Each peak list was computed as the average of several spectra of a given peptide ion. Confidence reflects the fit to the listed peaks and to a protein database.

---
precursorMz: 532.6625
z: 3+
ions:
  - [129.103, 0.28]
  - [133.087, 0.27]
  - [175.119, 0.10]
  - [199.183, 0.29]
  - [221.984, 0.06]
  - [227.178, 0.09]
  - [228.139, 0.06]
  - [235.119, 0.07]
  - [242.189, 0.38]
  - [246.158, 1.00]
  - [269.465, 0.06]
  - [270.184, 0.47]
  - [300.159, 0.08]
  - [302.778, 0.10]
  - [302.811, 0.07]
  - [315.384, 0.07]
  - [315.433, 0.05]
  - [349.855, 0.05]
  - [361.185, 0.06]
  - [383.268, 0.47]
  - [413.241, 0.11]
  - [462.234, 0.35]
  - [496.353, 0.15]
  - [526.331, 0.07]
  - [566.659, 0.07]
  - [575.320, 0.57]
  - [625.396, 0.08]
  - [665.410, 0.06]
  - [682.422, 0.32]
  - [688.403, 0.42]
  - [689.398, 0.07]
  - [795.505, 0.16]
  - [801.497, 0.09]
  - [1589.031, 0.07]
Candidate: (cam)-VIILEGILLLTDAR [confident, 99%]
Molecular formula: C73H130N18O21
Bonds covered: 12 of 13
From protein: Uridine kinase (udk, P0A8F4)
Location: 114-127
Order not shown by the fragments: V1-I2
Marked peaks:
mz,ion
129.103,a1
175.119,y1
199.183,II-CO internal
227.178,II internal
242.189,a2
246.158,y2
270.184,b2
300.159,LEG internal
361.185,y3
383.268,b3
413.241,ILEG internal
462.234,y4
496.353,b4
575.320,y5
625.396,b5
682.422,b6
688.403,y6
689.398,y6 M+1
795.505,b7
801.497,y7

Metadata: The sample comes from Escherichia coli. Peptide fragmentation: HCD.